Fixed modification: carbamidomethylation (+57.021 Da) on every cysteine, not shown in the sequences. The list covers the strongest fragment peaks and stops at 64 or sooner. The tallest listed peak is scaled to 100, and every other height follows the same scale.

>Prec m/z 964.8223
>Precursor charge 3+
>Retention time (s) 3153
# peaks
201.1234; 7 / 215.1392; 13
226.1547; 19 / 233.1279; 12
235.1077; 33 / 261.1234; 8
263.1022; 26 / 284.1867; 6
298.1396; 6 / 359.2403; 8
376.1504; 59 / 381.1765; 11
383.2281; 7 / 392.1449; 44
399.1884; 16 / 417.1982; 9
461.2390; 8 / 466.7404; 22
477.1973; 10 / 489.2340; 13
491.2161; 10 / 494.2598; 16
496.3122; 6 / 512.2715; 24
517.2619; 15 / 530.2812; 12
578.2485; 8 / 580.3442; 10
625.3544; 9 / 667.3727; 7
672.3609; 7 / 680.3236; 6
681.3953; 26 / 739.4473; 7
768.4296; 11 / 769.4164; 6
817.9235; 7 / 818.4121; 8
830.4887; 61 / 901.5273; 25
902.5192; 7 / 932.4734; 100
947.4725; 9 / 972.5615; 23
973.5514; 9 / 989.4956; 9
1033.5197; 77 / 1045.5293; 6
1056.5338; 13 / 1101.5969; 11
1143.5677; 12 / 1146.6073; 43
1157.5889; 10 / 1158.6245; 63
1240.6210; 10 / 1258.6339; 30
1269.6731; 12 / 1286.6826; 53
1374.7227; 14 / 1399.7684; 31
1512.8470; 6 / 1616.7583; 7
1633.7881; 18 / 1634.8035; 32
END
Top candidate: DFEVSPKPGTVTPYDIITPYNHFVR 99%
PTMs: none
Chemical formula: C135H198N32O39
Mass error: -1.5 ppm
Explained intensity: 55%
Cleavages seen: 13 of 24
Organism: Myxococcus xanthus
Residues the ladder does not order: D1-F2, P6-K7, P8-V11, P13-Y14, P19-Y20, N21-R25
Assigned peaks: internal TV = 201.12 | internal IT = 215.14 | internal PK = 226.15 | internal PY-CO = 233.13 | a_2 = 235.11 | internal PY = 261.12 | b_2 = 263.10 | internal PYD = 376.15 | b_3 = 392.14 | internal VTPY = 461.24 | y_7²⁺ = 466.74 | internal TPYD = 477.20 | internal PYDI = 489.23 | b_4 = 491.22 | y_8²⁺ = 517.26 | b_5 = 578.25 | internal PKPGTV = 580.34 | y_5 = 672.36 | y_13²⁺ = 817.92 | y_7 = 932.47 | y_8 = 1033.52 | y_18²⁺ = 1045.53 | y_9 = 1146.61 | b_11 = 1157.59 | b_12-H2O = 1240.62 | b_12 = 1258.63 | y_11 = 1374.72 | b_15-NH3 = 1616.76 | b_15 = 1633.79 | y_13 = 1634.80

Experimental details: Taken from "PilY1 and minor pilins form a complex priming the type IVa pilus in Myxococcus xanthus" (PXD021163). Source species: Myxococcus xanthus DK 1622. Experimental condition: strain: DK1622 derivative. Proteolysis: trypsin. Source instrument: Q Exactive.